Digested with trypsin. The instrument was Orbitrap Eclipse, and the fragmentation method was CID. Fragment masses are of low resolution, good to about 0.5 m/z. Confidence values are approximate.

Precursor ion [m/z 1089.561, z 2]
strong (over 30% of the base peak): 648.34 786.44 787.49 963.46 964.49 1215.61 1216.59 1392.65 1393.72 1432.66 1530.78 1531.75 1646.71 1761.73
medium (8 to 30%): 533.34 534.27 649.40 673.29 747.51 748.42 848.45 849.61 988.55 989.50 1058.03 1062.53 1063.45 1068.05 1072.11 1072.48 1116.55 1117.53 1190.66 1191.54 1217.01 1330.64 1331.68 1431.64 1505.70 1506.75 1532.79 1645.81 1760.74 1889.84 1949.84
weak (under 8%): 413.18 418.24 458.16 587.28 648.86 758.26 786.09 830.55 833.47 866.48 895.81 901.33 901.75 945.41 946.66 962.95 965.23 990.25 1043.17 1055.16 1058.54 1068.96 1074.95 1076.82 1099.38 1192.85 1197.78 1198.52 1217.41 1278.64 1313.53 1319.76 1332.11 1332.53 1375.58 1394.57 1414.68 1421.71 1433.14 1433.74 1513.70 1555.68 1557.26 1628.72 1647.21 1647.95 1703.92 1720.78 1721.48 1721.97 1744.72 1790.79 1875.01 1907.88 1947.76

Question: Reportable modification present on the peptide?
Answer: Yes. Reportable: a TMTpro tag on the N-terminus.

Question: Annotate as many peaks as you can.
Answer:
458.16 → y4
673.29 → y6 +SQ
786.44 → y7 +L
988.55 → y9 +SD
1116.55 → y10 +Q
1215.61 → y11 +V
1330.64 → y12 +D
1431.64 → y13 +T
1530.78 → y14 +V
1645.81 → y15 +D
1760.74 → y16 +D
418.24 → b1 +[TMTpro]-L
533.34 → b2 +D
648.34 → b3 +D
747.51 → b4 +V
848.45 → b5 +T
963.46 → b6 +D
1062.53 → b7 +V
1190.66 → b8 +Q
1392.65 → b10 +SD
1505.70 → b11 +L
1720.78 → b13 +SQ
1198.52 → y11-NH3
1313.53 → y12-NH3
1414.68 → y13-NH3
1513.70 → y14-NH3
1628.72 → y15-NH3
830.55 → b5-H2O
945.41 → b6-H2O
1375.58 → b10-NH3
1703.92 → b13-NH3
1790.79 → b14-NH3
1889.84 → b15-NH3
748.42 → b4 iso1
964.49 → b6 iso1

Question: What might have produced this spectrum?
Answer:
1) [TMTpro]-LDDVTDVQSDLSQSVPR | confident, 99%

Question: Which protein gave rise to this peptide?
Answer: Efflux RND transporter permease subunit (J4032_27105, A0ABY3WPS9), residues 699 to 715; number of other genes with the same peptide: 1.